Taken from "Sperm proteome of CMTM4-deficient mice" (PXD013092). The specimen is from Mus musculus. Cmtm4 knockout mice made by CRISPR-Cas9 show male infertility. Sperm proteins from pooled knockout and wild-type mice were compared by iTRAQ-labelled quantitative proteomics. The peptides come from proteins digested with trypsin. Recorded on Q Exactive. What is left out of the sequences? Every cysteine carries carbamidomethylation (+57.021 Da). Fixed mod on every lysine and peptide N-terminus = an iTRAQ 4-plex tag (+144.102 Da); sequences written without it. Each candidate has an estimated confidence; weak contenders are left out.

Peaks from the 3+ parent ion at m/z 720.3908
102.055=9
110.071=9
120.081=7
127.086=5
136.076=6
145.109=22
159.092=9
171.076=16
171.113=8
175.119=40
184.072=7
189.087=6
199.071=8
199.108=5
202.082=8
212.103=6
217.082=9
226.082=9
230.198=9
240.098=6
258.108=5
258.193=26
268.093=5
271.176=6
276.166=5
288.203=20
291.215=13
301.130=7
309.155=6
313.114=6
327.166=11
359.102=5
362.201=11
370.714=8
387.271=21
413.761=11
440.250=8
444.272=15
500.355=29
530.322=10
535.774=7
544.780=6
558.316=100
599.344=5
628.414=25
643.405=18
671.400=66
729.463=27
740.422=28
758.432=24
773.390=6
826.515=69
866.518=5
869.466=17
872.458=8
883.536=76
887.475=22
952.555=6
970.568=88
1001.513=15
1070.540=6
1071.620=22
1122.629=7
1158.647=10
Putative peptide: IWNLSENSTSGPTQLVLR (almost certain)
PTMs: only the fixed ones; Error: +0.1 ppm; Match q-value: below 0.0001; Organism: Mus musculus; Neutral mass: 2158.151 Da
Identified fragments: 102.055: immonium E | 145.109: intact tag | 159.092: immonium W | 171.076: internal ST-H2O | 171.113: internal PT-CO | 175.119: y_1 | 184.072: internal NS-H2O | 189.087: internal ST | 199.071: internal SE-H2O | 199.108: internal PT | 202.082: internal NS | 217.082: internal SE | 230.198: a_1 | 258.193: b_1 | 271.176: y_2-NH3 | 288.203: y_2 | 301.130: internal WN | 309.155: internal PTQ-H2O | 327.166: internal PTQ | 387.271: y_3 | 413.761: y_7^2+ | 440.250: internal PTQL | 444.272: b_2 | 500.355: y_4 | 530.322: a_3 | 558.316: b_3 | 628.414: y_5 | 643.405: a_4 | 671.400: b_4 | 729.463: y_6 | 740.422: b_5-H2O | 758.432: b_5 | 826.515: y_7 | 869.466: b_6-H2O | 883.536: y_8 | 887.475: b_6 | 952.555: y_9-H2O | 970.568: y_9 | 1001.513: b_7 | 1070.540: b_8-H2O | 1071.620: y_10 | 1158.647: y_11